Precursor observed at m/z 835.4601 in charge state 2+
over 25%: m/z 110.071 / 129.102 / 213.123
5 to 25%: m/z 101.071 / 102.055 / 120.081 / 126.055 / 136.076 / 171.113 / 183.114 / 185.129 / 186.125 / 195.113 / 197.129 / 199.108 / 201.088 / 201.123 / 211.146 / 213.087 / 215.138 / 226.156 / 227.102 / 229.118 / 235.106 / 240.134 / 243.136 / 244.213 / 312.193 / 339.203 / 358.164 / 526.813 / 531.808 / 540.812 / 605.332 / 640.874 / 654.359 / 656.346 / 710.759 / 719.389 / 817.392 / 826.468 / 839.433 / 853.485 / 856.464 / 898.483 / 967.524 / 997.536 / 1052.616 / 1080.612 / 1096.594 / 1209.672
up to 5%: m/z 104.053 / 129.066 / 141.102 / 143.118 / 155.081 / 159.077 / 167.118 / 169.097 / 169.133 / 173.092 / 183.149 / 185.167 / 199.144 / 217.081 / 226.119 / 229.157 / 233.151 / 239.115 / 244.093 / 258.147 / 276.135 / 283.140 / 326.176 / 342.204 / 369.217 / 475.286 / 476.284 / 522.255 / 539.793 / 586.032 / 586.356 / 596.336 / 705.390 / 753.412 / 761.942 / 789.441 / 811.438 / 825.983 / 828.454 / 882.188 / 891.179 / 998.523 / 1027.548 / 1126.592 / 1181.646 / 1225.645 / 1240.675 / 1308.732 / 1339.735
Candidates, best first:
* [Acetyl]-AVVGERANKIEVELT, 99%
Modified residues: acetylation on the N-terminus | Chemical formula: C72H124N20O25 | Calculated mass: 1668.9046 Da | Error: +0.6 ppm | Backbone bonds with an ion: 10 of 14 | From protein: Phosphatidylinositol 4-phosphate 5-kinase type-1 alpha-like isoform X1 (LOC103506746, A0A1S4E8G8) | Observed mass: 1668.906 Da | Residues whose order the peaks leave open: A1-V2, E5-R6, A7-N8, L14-T15
Annotated peaks: 233.151 y2; 213.123 b2; 312.193 b3; 369.217 b4; 654.359 b6; 839.433 b8; 967.524 b9; 1080.612 b10; 540.812 b10 2+; 1209.672 b11; 605.332 b11 2+; 1308.732 b12; 719.389 b13 2+; 102.055 y1-H2O; 215.138 y2-H2O; 195.113 b2-H2O; 531.808 b10-H2O 2+; 596.336 b11-H2O 2+; 185.129 a2; 811.438 a8; 1052.616 a10; 826.468 prec-H2O 2+; 342.204 internal IEV; 358.164 internal EVE

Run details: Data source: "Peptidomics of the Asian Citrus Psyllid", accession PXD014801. The sample originates from Diaphorina citri. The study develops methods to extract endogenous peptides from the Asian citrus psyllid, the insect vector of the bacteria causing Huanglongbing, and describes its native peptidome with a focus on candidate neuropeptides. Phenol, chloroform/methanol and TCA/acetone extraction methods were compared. Digestion enzyme: none used. Instrument: Orbitrap Fusion Lumos.